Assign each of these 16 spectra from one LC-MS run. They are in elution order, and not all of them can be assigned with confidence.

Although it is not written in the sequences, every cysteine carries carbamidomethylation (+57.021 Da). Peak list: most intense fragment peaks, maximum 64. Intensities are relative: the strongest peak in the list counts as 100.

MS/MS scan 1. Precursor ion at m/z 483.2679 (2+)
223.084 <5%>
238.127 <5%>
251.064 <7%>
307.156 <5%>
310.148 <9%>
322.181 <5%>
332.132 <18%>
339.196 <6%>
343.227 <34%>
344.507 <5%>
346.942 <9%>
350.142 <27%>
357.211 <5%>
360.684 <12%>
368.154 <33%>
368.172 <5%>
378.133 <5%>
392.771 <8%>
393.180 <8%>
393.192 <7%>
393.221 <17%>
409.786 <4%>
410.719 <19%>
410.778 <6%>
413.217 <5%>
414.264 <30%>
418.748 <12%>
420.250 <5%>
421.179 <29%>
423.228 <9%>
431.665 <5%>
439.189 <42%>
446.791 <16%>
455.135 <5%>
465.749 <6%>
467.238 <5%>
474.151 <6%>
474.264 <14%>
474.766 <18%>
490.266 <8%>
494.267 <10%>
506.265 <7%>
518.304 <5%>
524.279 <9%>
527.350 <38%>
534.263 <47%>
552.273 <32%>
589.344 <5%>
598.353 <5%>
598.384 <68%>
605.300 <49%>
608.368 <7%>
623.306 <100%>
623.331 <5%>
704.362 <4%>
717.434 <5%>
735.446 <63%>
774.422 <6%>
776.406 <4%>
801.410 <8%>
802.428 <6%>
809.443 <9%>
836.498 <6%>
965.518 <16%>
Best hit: ETHAIAPVK [0.99]
Molecular formula: C43H72N12O13
Backbone bonds with an ion: 7 of 8
Annotation: 310.148 int THA | 343.227 y3 | 350.142 b3-H2O | 360.684 b7(2+) | 368.154 b3 | 393.221 int HAIA | 414.264 y4 | 418.748 y8(2+) | 421.179 b4-H2O | 423.228 int THAI | 439.189 b4 | 474.264 prec-H2O(2+) | 474.766 prec-NH3(2+) | 524.279 a5 | 527.350 y5 | 534.263 b5-H2O | 552.273 b5 | 598.384 y6 | 605.300 b6-H2O | 623.306 b6 | 735.446 y7 | 801.410 b8-H2O | 836.498 y8

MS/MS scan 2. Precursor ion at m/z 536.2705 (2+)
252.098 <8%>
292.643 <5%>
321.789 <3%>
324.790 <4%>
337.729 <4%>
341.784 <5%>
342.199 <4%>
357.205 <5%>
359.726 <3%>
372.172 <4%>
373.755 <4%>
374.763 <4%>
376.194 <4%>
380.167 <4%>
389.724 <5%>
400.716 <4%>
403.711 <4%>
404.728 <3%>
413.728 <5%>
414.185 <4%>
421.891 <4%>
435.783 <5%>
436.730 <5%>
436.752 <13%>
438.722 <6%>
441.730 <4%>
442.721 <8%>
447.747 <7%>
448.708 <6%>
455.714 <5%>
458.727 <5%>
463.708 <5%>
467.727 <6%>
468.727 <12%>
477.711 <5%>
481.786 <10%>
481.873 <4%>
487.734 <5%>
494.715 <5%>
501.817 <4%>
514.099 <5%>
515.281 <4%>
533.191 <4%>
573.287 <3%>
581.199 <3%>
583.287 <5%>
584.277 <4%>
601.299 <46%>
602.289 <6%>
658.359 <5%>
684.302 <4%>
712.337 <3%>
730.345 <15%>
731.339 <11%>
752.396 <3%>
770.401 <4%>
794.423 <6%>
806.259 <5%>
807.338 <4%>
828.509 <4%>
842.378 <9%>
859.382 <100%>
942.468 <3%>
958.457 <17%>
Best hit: IVEEPQSNR [0.99]
Molecular formula: C44H74N14O17
Backbone bonds with an ion: 5 of 8
Annotation: 292.643 y5-NH3(2+) | 342.199 b3 | 376.194 y3 | 583.287 y5-H2O | 584.277 y5-NH3 | 601.299 y5 | 712.337 y6-H2O | 730.345 y6 | 842.378 y7-NH3 | 859.382 y7 | 958.457 y8

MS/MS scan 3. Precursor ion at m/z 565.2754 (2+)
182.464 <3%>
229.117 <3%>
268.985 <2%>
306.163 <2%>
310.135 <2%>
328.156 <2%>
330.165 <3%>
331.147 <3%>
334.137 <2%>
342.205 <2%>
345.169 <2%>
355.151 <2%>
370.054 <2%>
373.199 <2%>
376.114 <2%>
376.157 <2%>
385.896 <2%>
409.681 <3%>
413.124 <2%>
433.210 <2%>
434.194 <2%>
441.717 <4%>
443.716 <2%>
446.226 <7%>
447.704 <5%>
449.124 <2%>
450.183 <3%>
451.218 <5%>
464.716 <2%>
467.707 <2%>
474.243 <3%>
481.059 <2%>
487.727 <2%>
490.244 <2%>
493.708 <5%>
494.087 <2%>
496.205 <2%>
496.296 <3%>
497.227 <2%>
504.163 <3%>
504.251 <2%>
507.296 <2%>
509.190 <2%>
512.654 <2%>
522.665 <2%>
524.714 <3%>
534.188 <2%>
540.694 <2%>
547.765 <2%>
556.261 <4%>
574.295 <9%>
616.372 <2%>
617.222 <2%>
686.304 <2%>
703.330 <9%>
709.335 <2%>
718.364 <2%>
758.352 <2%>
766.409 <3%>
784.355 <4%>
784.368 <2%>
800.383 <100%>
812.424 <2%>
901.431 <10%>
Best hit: DLTPEQAAER [0.90]
Molecular formula: C46H76N14O19
Backbone bonds with an ion: 5 of 9
Annotation: 229.117 b2 | 330.165 b3 | 446.226 y4 | 451.218 y8(2+) | 556.261 b5 | 574.295 y5 | 686.304 y6-NH3 | 703.330 y6 | 800.383 y7 | 901.431 y8

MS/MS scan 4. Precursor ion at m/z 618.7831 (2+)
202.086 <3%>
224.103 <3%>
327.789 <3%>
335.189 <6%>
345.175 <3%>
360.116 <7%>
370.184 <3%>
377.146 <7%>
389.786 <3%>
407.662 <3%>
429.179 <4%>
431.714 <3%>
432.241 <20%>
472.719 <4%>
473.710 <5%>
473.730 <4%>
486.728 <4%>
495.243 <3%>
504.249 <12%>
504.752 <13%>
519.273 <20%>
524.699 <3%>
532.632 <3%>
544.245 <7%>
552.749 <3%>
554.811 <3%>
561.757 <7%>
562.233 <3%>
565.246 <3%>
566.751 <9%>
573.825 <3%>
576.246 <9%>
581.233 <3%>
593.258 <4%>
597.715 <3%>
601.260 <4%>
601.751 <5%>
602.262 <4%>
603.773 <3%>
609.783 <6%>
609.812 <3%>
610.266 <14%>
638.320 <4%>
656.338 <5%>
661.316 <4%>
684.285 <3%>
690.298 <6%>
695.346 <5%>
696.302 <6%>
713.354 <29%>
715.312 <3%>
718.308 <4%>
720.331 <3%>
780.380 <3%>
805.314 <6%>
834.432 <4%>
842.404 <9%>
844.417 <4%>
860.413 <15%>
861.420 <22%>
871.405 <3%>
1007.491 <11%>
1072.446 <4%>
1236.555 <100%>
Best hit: NDFFGHSPTSK [0.99]
Molecular formula: C55H77N15O18
Backbone bonds with an ion: 8 of 10
Annotation: 202.086 a2 | 335.189 y3 | 360.116 b3-NH3 | 377.146 b3 | 432.241 y4 | 495.243 y9-H2O(2+) | 504.249 y9(2+) | 504.752 y9(2+) iso1 | 519.273 y5 | 552.749 y10-H2O(2+) | 561.757 y10(2+) | 581.233 b5 | 609.783 prec-H2O(2+) | 610.266 prec-NH3(2+) | 638.320 y6-H2O | 656.338 y6 | 695.346 y7-H2O | 713.354 y7 | 805.314 b7 | 842.404 y8-H2O | 860.413 y8 | 1007.491 y9 | 1072.446 b10-H2O | 1236.555 prec

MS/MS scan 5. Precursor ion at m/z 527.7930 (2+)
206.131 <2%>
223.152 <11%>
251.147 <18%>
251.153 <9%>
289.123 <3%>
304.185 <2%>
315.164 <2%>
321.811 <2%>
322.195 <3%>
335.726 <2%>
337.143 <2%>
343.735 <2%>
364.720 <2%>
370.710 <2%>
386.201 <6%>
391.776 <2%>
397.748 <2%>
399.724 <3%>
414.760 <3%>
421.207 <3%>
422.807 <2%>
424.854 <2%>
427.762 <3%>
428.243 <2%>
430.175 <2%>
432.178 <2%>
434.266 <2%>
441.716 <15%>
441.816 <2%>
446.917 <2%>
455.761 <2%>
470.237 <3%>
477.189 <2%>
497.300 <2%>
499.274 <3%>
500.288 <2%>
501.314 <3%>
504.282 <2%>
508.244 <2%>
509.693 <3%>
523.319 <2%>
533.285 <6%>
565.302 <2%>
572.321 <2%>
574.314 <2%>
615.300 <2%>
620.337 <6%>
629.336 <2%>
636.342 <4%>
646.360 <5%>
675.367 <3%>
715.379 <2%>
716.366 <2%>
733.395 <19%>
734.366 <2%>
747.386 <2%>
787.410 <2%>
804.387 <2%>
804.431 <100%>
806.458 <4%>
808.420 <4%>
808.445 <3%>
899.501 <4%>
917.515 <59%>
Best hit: HLASLNLMR [0.99]
Molecular formula: C45H79N15O12S
Backbone bonds with an ion: 6 of 8
Annotation: 223.152 a2 | 251.147 b2 | 315.164 int SLN | 386.201 int ASLN | 428.243 int SLNL | 504.282 b5-H2O | 533.285 y4 | 629.336 y5-NH3 | 636.342 b6 | 646.360 y5 | 715.379 y6-H2O | 716.366 y6-NH3 | 733.395 y6 | 787.410 y7-NH3 | 804.431 y7 | 899.501 y8-H2O | 917.515 y8

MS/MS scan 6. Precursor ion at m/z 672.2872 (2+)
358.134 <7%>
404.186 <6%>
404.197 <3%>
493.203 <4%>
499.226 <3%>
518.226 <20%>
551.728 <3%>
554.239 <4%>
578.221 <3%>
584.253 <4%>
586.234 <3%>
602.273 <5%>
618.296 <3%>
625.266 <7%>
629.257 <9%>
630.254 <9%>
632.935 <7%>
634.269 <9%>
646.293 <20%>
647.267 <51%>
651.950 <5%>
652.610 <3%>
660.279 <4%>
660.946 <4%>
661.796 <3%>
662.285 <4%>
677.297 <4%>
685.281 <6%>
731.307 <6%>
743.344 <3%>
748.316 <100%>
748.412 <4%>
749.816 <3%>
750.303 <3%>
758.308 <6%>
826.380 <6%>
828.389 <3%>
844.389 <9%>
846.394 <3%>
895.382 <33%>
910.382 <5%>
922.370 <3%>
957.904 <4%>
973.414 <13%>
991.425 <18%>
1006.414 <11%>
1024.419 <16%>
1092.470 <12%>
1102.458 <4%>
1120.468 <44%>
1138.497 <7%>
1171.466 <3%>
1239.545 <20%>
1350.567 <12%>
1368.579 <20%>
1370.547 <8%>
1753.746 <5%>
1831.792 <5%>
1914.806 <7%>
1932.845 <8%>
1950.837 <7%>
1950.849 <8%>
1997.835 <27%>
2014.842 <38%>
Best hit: IPCHCGAVNCR [0.60]; or something unlisted [0.40]
Annotation: 602.273 y5-NH3 | 895.382 b8 | 973.414 y8 | 991.425 b9-H2O

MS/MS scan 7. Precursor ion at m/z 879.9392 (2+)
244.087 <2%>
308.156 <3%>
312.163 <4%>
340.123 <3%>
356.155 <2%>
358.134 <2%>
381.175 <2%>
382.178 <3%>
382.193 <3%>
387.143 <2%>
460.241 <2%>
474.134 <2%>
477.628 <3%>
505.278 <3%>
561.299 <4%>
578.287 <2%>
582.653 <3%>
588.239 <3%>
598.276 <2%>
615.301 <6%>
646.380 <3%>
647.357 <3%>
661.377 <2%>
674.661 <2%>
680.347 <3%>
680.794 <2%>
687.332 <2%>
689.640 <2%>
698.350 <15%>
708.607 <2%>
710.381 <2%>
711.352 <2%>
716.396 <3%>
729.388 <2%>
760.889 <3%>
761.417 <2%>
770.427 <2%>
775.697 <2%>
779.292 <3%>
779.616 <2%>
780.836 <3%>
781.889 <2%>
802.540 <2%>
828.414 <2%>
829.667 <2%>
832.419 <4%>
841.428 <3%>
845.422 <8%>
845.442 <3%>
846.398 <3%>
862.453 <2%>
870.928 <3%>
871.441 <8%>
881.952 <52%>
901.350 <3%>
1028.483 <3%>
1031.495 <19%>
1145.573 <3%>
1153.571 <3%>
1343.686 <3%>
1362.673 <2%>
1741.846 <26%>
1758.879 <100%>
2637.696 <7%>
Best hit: QVTSAQLWFHTGLDR [0.90]
Molecular formula: C79H119N23O23
Backbone bonds with an ion: 7 of 14
Annotation: 460.241 y4 | 561.299 y5 | 598.276 b6-NH3 | 615.301 b6 | 680.347 y6-H2O | 698.350 y6 | 710.381 b7-H2O | 711.352 b7-NH3 | 828.414 y7-NH3 | 845.422 y7 | 870.928 prec-H2O(2+) | 871.441 prec-NH3(2+) | 1031.495 y8 | 1343.686 y11 | 1758.879 prec

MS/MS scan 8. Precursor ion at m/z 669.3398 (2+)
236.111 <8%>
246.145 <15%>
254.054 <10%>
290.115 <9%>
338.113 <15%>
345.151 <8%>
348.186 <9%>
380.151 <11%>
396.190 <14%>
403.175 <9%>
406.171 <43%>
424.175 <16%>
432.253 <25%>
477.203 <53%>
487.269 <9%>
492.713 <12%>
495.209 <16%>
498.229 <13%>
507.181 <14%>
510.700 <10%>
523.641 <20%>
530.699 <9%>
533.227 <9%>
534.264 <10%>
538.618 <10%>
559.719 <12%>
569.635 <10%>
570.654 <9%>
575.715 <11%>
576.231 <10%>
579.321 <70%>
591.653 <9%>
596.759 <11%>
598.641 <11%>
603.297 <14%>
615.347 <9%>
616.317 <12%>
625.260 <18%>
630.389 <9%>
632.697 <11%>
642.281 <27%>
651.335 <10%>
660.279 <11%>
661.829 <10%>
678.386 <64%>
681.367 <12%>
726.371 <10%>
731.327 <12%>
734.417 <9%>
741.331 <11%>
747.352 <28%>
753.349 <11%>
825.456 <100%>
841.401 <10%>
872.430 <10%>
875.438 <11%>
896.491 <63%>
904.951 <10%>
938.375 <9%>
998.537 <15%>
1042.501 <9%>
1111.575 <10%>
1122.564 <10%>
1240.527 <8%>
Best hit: EPNTAFVFSIGR [0.99]
Molecular formula: C61H92N16O18
Backbone bonds with an ion: 6 of 11
Annotation: 348.186 int FSI | 424.175 b4-H2O | 432.253 y4 | 495.209 b5-H2O | 579.321 y5 | 642.281 b6-H2O | 678.386 y6 | 825.456 y7 | 896.491 y8 | 1111.575 y10

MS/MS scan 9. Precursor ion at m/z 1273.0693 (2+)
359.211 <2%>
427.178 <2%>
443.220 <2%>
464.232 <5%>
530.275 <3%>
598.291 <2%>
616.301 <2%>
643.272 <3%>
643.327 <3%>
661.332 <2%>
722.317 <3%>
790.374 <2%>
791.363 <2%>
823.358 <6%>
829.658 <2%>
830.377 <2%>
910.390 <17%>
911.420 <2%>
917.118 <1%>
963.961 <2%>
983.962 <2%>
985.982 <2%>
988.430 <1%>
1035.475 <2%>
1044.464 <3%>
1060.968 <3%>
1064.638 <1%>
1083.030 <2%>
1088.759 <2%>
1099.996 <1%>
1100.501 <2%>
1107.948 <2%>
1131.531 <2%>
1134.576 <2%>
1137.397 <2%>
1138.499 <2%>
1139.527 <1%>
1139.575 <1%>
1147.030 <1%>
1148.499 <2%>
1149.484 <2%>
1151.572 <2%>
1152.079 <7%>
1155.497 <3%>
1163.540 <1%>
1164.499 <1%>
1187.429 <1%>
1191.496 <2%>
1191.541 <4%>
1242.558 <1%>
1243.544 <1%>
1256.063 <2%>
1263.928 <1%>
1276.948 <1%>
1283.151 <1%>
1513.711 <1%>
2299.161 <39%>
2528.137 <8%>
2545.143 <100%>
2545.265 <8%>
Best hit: AFQQSVEQDNLFDISTEEESTK [0.90]
Molecular formula: C108H165N27O44
Backbone bonds with an ion: 8 of 21
Annotation: 464.232 y4 | 643.327 b6-H2O | 661.332 b6 | 722.317 y6 | 790.374 b7 | 823.358 y7 | 910.390 y8 | 1099.996 y19(2+) | 1100.501 y19(2+) iso1 | 1138.499 y10 | 1155.497 y20-NH3(2+) | 1242.558 b11-H2O | 1243.544 b11-NH3 | 2545.143 prec

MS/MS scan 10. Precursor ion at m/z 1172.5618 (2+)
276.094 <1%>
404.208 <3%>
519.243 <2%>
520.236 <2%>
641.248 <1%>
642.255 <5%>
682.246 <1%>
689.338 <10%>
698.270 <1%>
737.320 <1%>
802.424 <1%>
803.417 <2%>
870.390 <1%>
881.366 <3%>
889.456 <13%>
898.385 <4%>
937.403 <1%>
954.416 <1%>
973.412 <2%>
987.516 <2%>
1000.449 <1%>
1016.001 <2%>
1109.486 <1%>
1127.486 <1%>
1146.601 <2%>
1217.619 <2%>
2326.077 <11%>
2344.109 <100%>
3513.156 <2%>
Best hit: EANYYGSLTQAGTVSLGLDAEGK [0.90]
Molecular formula: C101H158N26O38
Backbone bonds with an ion: 10 of 22
Annotation: 404.208 y4 | 519.243 y5 | 641.248 b5 | 689.338 y7 | 698.270 b6 | 802.424 y8 | 870.390 a8 | 881.366 b8-NH3 | 889.456 y9 | 898.385 b8 | 1109.486 b10-H2O | 1127.486 b10 | 1146.601 y12 | 1217.619 y13 | 2344.109 prec

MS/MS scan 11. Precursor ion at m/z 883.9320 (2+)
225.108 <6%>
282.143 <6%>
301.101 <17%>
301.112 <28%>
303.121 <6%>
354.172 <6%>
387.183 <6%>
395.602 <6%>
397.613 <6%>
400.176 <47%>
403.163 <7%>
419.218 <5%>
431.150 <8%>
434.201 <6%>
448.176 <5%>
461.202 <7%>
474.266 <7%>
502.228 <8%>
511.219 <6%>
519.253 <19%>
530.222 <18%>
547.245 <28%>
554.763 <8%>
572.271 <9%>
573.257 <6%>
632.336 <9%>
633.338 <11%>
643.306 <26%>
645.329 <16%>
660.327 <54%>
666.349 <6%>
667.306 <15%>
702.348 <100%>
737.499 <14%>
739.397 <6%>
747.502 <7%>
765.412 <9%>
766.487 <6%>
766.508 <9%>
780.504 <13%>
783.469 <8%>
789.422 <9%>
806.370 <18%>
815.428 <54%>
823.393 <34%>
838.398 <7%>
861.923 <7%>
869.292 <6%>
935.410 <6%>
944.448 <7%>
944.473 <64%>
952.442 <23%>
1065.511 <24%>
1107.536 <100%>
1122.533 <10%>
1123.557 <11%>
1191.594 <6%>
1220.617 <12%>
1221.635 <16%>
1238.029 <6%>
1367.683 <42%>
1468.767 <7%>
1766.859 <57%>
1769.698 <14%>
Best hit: NGEVFLYEIGGNIGER [0.99]
Molecular formula: C78H119N21O26
Backbone bonds with an ion: 9 of 15
Annotation: 301.112 b3 | 400.176 b4 | 474.266 y4 | 519.253 a5 | 530.222 b5-NH3 | 547.245 b5 | 632.336 a6 | 643.306 b6-NH3 | 645.329 y6 | 660.327 b6 | 702.348 y7 | 806.370 b7-NH3 | 815.428 y8 | 823.393 b7 | 935.410 b8-NH3 | 944.473 y9 | 952.442 b8 | 1065.511 b9 | 1107.536 y10 | 1122.533 b10 | 1220.617 y11 | 1367.683 y12 | 1766.859 prec

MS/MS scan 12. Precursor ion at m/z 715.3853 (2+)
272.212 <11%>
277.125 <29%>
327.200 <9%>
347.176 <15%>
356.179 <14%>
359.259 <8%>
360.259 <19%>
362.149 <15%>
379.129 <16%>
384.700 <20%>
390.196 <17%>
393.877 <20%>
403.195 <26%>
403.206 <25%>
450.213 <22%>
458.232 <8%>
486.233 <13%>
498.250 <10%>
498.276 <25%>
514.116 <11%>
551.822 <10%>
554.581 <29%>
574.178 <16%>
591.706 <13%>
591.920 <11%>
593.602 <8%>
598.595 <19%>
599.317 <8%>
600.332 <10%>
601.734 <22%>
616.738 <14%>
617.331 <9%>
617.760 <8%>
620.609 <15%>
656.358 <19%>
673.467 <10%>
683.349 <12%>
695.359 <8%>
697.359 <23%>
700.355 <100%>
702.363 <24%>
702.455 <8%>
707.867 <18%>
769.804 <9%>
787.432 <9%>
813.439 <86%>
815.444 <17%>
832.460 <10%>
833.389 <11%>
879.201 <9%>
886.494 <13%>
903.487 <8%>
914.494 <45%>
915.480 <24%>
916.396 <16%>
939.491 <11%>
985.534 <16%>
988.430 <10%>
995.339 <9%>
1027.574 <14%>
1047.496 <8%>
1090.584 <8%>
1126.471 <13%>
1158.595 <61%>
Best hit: LSAMLTLPEDLAR [0.90]
Molecular formula: C62H108N16O20S
Backbone bonds with an ion: 4 of 12
Annotation: 403.206 b4 | 498.276 b5-H2O | 599.317 b6-H2O | 617.331 b6 | 683.349 y6-NH3 | 700.355 y6 | 813.439 y7 | 914.494 y8 | 1027.574 y9

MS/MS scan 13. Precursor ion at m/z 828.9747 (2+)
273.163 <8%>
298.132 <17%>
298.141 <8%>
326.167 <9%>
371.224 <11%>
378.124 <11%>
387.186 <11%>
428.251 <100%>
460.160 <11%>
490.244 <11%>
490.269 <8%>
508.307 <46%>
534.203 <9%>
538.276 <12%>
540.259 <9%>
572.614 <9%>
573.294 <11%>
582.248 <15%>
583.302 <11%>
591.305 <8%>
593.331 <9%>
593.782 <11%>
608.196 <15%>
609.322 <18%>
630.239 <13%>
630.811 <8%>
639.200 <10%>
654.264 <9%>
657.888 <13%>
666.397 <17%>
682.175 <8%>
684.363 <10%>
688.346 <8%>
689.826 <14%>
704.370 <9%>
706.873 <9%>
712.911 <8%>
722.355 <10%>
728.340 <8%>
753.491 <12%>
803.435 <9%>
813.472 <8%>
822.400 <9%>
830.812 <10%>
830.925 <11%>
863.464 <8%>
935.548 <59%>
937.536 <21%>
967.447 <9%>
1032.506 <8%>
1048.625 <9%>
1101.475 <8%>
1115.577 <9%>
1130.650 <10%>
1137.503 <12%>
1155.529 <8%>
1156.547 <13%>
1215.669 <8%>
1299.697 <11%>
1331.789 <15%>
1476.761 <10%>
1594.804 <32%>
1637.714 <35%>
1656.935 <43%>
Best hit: EPVPSVLPPSLIPPSK [0.90]
Molecular formula: C78H129N17O22
Backbone bonds with an ion: 4 of 15
Annotation: 326.167 b3 | 428.251 y4 | 508.307 int PPSLI | 591.305 b6-H2O | 609.322 b6 | 657.888 y13-NH3(2+) | 666.397 y13(2+) | 935.548 y9 | 1048.625 y10 | 1331.789 y13

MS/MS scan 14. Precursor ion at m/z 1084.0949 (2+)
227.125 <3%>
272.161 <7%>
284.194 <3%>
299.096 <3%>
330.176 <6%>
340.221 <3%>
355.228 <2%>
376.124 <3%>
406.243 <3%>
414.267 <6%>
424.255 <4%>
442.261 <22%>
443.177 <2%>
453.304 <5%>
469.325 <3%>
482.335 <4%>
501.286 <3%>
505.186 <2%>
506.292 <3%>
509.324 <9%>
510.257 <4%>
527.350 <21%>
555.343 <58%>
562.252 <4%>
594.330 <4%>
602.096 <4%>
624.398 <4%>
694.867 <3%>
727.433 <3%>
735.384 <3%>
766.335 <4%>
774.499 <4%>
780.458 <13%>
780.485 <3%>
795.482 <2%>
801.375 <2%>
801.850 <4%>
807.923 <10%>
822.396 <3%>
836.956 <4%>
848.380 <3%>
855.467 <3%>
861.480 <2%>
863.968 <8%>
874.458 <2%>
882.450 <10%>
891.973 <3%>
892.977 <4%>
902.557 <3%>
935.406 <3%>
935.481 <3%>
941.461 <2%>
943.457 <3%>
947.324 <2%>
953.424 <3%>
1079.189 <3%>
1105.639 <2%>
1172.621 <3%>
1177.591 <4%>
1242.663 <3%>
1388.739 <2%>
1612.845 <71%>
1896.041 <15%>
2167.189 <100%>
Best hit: SAILGLPQPLLELNDSPVYK [0.90]
Molecular formula: C100H163N23O30
Backbone bonds with an ion: 9 of 19
Annotation: 272.161 b3 | 284.194 int ILG | 414.267 a5 | 424.255 b5-H2O | 442.261 b5 | 506.292 y4 | 527.350 a6 | 555.343 b6 | 780.458 b8 | 822.396 y7 | 891.973 y16(2+) | 935.481 y8 | 1177.591 y10 | 1612.845 y14 | 1896.041 y17 | 2167.189 prec

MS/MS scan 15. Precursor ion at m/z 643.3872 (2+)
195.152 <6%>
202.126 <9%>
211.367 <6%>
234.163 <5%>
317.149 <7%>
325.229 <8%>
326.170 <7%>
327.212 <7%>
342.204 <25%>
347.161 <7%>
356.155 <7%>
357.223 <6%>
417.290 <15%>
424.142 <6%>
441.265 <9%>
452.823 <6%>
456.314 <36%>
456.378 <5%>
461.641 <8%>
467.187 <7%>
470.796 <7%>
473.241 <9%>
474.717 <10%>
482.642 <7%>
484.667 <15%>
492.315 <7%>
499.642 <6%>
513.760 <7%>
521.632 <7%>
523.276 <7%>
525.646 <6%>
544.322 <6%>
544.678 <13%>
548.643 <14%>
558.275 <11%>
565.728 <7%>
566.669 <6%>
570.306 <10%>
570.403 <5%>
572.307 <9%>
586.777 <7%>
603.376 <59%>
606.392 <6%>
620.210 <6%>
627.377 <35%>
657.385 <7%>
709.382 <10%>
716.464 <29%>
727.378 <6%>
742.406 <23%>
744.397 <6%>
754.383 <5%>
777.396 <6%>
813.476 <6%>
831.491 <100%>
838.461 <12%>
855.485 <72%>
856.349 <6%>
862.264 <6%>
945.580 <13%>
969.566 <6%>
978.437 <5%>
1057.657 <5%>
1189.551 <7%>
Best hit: EVLLDIFPVLK [0.99]
Molecular formula: C63H104N12O16
Backbone bonds with an ion: 5 of 10
Annotation: 441.265 int VLLD | 456.314 y4 | 570.306 b5 | 603.376 y5 | 716.464 y6 | 813.476 y7-H2O | 831.491 y7 | 1057.657 y9

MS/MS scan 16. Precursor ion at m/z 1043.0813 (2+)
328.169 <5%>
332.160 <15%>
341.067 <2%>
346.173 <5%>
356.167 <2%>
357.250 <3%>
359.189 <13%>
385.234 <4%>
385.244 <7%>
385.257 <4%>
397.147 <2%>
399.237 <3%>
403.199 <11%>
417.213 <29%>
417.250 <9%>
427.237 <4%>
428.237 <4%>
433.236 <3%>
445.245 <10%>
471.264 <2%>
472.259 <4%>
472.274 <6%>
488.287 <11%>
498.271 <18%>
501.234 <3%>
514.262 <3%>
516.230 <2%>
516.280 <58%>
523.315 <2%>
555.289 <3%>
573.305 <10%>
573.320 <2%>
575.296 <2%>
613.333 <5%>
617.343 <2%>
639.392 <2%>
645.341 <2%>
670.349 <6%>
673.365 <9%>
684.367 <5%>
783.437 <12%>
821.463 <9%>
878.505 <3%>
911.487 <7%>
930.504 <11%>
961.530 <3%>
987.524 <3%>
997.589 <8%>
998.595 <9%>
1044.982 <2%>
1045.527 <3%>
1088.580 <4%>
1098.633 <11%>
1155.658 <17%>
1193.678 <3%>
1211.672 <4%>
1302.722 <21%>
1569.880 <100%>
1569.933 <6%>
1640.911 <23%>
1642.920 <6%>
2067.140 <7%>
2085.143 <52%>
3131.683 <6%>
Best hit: VMTIAPGLFGTPLLTTLPDK [0.99]
Molecular formula: C97H161N21O27S
Backbone bonds with an ion: 12 of 19
Annotation: 332.160 b3 | 359.189 y3 | 417.213 int MTIA | 417.250 a4 | 427.237 b4-H2O | 445.245 b4 | 472.274 y4 | 488.287 a5 | 498.271 b5-H2O | 516.280 b5 | 573.320 y5 | 613.333 b6 | 670.349 b7 | 783.437 b8 | 930.504 b9 | 987.524 b10 | 997.589 y9 | 998.595 y9 iso1 | 1088.580 b11 | 1098.633 y10 | 1155.658 y11 | 1302.722 y12 | 1569.880 y15 | 1640.911 y16 | 2085.143 prec

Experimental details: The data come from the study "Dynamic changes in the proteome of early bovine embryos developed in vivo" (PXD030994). The sample under study is from Bos taurus. Recorded for this sample: strain: Holstein (donor dams); material: pooled embryos; setting: developed in vivo; time: blastocyst. The digest was prepared with trypsin. The mass spectrometer used for acquisition was timsTOF Pro.